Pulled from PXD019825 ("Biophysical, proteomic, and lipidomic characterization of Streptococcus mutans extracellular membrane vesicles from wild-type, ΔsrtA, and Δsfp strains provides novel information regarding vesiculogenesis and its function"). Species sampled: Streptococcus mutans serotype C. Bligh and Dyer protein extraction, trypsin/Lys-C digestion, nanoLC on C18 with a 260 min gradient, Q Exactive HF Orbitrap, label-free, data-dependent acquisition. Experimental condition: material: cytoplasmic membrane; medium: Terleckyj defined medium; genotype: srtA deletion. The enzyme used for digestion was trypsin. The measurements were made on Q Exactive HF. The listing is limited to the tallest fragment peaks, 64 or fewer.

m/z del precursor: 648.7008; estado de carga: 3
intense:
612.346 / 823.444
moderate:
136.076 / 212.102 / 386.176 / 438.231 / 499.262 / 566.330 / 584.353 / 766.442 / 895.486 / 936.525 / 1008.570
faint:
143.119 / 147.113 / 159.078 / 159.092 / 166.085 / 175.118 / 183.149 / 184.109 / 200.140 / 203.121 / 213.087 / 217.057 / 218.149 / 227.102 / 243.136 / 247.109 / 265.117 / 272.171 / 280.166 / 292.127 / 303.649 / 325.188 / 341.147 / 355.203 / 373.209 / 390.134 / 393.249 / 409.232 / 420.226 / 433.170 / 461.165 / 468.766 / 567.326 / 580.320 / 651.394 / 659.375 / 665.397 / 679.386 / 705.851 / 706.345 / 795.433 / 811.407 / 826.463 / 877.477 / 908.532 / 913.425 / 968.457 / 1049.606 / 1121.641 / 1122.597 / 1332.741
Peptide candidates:
#1 RNDLIPNLLETVKGYAK	99%
Modified residues: none | Elemental formula: C87H146N24O26 | Calculated monoisotopic mass: 1943.0840 Da | Error: -1.8 ppm | Protein match: LemA family protein (lemA, Q93D94) | Location: 45-61 | Species: Streptococcus mutans | Residues the ladder does not order: R1-D3, G14-Y15
Matched peaks: 147.113 (y1) | 218.149 (y2) | 438.231 (y4) | 566.330 (y5) | 665.397 (y6) | 766.442 (y7) | 895.486 (y8) | 1008.570 (y9) | 1332.741 (y12) | 386.176 (b3) | 499.262 (b4) | 612.346 (b5) | 355.203 (b6^2) | 823.444 (b7) | 936.525 (b8) | 468.766 (b8^2) | 1049.606 (b9) | 200.140 (y2-18) | 420.226 (y4-18) | 877.477 (y8-18) | 584.353 (a5) | 908.532 (a8) | 184.109 (PN-28 internal) | 212.102 (PN internal) | 243.136 (LE internal) | 292.127 (GYA internal) | 325.188 (IPN internal) | 136.076 (Y immonium)